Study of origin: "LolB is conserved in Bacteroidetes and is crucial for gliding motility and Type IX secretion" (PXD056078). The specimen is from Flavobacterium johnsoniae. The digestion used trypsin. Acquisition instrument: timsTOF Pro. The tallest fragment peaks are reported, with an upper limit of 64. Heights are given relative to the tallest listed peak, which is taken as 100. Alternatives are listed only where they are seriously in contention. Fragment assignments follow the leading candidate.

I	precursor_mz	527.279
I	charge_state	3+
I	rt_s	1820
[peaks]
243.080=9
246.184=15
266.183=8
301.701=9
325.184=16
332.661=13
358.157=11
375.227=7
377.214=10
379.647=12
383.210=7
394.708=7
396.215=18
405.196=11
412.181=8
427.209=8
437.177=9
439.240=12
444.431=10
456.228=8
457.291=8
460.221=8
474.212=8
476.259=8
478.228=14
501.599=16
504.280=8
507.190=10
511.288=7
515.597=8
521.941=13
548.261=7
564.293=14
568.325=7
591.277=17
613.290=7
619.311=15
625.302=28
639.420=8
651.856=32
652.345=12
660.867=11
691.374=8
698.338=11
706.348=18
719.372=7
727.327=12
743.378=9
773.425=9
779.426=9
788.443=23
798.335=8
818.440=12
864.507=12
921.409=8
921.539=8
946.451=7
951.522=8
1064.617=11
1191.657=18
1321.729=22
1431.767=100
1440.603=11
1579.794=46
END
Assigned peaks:
246.18 → y2 +VK
375.23 → y3 +E
301.70 → y5^2 +KV
951.52 → y8 +SFD
476.26 → y8^2
1064.62 → y9 +I
568.33 → y10^2 +A
660.87 → y12^2 +QG
651.86 → y12-H2O^2
652.35 → y12-NH3^2
1431.77 → y13-NH3
243.08 → b2-NH3
698.34 → b7-H2O
Hits: {"MQQGAISFDKVEVK": 0.99}
PTMs: none | Molecular formula: C69H114N18O22S | Calculated monoisotopic mass: 1578.8076 Da | Bond coverage: 7 of 13 | Organism: Flavobacterium johnsoniae | Precursor neutral mass: 1578.815 Da | Residues whose order the peaks leave open: M1-Q2, Q3-G4, S7-D9, K10-V11, V13-K14